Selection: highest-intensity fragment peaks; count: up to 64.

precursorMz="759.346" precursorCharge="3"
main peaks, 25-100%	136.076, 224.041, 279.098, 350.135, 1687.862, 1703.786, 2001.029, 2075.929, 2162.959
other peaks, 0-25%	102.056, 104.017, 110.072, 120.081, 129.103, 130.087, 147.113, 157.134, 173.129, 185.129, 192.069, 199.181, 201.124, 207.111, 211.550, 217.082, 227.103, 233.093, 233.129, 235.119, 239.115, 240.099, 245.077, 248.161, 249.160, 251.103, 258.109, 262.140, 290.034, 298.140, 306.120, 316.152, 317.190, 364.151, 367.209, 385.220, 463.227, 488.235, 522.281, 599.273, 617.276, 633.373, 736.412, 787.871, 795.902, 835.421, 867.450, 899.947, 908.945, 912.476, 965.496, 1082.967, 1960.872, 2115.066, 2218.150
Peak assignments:
  147.113 y1
  262.140 y2
  488.235 y4
  617.276 y5
  787.871 y13^2
  1703.786 y14
  1960.872 y16
  2075.929 y17
  2162.959 y18
  201.124 b2
  316.152 b3
  129.103 y1-H2O
  130.087 y1-NH3
  599.273 y5-H2O
  298.140 b3-H2O
  173.129 a2
  102.056 imm. E
Candidates, best first:
1) LSDEQEAEIERLMDEPEDK | 99%
Elemental formula: C93H150N24O40S
Source protein: Phosphoglucosamine mutase (glmM, O34824)
Position in protein: 119-137

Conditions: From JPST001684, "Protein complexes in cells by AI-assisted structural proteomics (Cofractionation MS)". The sample is from Bacillus subtilis subsp. subtilis str. 168. Sample details: strain: 168. The enzyme used for digestion was trypsin. Instrument for these spectra: Q Exactive.